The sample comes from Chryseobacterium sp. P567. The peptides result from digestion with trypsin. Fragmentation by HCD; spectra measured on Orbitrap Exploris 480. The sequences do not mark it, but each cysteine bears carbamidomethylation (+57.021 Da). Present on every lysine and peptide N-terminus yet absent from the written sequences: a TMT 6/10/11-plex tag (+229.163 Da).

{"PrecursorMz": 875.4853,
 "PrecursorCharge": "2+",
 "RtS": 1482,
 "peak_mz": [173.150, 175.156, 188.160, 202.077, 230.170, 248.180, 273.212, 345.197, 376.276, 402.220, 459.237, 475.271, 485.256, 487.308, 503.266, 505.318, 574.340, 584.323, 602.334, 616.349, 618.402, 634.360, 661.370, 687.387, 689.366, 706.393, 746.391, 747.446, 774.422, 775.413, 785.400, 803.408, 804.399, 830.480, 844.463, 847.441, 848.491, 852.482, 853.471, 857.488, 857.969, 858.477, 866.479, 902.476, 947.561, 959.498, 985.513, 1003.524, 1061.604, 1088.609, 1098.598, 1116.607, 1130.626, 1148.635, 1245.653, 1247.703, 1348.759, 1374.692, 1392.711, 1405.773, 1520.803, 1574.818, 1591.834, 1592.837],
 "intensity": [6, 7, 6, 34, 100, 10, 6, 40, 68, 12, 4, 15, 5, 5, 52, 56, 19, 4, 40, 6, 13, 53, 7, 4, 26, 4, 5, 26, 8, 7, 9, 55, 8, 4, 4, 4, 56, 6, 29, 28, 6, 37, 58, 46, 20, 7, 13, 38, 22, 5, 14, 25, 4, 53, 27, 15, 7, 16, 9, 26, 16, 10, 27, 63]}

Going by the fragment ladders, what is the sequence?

The neutral mass calculated from the precursor m/z 875.4853 and charge 2+ is 1748.956 Da.

y ladder as read from the C-terminus, with water plus a proton (19.018) as the base:
y1 376.276: +357.258 = K(+229.16)
y2 505.318: +129.042 = E
y3 634.360: +129.042 = E
y4 747.446: +113.086 = L/I
y5 848.491: +101.045 = T
y6 947.561: +99.070 = V
y7 1061.604: +114.043 = N
y8 1148.635: +87.031 = S
y9 1247.703: +99.068 = V
y10 1348.759: +101.056 = T
y11 1405.773: +57.014 = G
How far from the last y ion to MH+? 344.19 = D with the terminal +229.16

Reading the b ions from the N-terminus, with a proton (1.007) as the start:
b1 345.197: +344.190 = D with the terminal +229.16
b2 402.220: +57.023 = G
b3 503.266: +101.046 = T
b4 602.334: +99.068 = V
b5 689.366: +87.032 = S
b6 803.408: +114.042 = N
b7 902.476: +99.068 = V
b8 1003.524: +101.048 = T
b9 1116.607: +113.083 = L/I
b10 1245.653: +129.046 = E
b11 1374.692: +129.039 = E
Remaining mass between the last b ion and MH+ - H2O: 357.26 = K(+229.16)

matched_peptide = DGTVSNVTIEEK; calculated_mass = 1748.956 Da. The mass differences alone cannot distinguish L from I.

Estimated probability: 0.99
Marked peaks: cleaved tag (230.170), b1 (345.197), y1 (376.276), b2 (402.220), a3 (475.271), b3-H2O (485.256), y2-H2O (487.308), b3 (503.266), y2 (505.318), a4 (574.340), b4-H2O (584.323), b4 (602.334), y3-H2O (616.349), y3 (634.360), a5 (661.370), b5 (689.366), y4 (747.446), a6 (775.413), b6-H2O (785.400), b6 (803.408), y5-H2O (830.480), y5 (848.491), p-H2O 2+ (866.479), b7 (902.476), y6 (947.561), b8-H2O (985.513), b8 (1003.524), y7 (1061.604), a9 (1088.609), b9-H2O (1098.598), b9 (1116.607), y8-H2O (1130.626), y8 (1148.635), b10 (1245.653), y9 (1247.703), y10 (1348.759), b11 (1374.692), y11 (1405.773)